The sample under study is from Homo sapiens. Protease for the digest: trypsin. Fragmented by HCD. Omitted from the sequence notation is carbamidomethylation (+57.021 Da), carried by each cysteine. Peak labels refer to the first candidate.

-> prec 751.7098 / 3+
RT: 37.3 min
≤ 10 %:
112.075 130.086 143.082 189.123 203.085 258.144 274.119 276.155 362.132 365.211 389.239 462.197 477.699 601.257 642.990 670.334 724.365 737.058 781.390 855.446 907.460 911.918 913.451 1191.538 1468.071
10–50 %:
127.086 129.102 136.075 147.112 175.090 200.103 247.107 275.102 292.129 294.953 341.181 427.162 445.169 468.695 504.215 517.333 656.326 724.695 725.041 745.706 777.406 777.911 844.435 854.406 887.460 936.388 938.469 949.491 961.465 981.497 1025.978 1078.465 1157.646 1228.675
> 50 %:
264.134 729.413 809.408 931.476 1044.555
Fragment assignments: 147.112 [y1 +K]; 276.155 [y2 +E]; 389.239 [y3 +I]; 517.333 [y4 +K]; 729.413 [y6 +PD]; 365.211 [y6^2]; 844.435 [y7 +D]; 931.476 [y8 +S]; 1044.555 [y9 +L]; 1157.646 [y10 +L]; 1228.675 [y11 +A]; 477.699 [b9^2]; 129.102 [y1-H2O]; 130.086 [y1-NH3]; 258.144 [y2-H2O]; 936.388 [b9-H2O]; 468.695 [b9-H2O^2]; 504.215 [b10-H2O^2]; 1078.465 [b11-H2O]; 1191.538 [b12-H2O]; 745.706 [p-H2O^3]; 143.082 [int(AA)]; 200.103 [int(GAA)]; 341.181 [int(PDK)]; 136.075 [Imm-Y]
Putative IDs:
- [+43.0058]-Q[+0.9840]YSTKGGMGAALLSDPDKIEK, fairly high, 90%
- Q[+0.9840]YSTK[+43.0058]GGMGAALLSDPDKIEK, very low, 5%
Error: +3.6 ppm
Bonds covered: 11 of 20
Species: Homo sapiens